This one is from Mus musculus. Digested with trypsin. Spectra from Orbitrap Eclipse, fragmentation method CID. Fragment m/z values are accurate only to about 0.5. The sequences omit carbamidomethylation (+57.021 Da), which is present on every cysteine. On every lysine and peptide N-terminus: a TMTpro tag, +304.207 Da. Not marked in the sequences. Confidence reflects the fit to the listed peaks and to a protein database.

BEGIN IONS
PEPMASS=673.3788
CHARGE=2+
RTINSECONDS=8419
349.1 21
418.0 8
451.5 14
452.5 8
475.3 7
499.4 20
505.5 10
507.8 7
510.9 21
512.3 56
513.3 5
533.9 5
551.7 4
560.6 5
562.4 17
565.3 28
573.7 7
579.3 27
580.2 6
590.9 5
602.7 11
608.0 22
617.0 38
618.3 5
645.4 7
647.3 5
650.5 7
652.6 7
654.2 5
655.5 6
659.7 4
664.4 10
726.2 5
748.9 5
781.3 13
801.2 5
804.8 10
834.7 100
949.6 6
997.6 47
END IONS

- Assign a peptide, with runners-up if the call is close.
  FIIGVYCGL (0.98)

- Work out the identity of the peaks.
  - b5, 834.7
- y4, 512.3
- b6, 997.6
- b2, 565.3
- y3, 349.1
- y7, 781.3
- p-18^2, 664.4
- a3, 650.5
- y4 M+1, 513.3

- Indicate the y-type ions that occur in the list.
  y3, y4 and y7.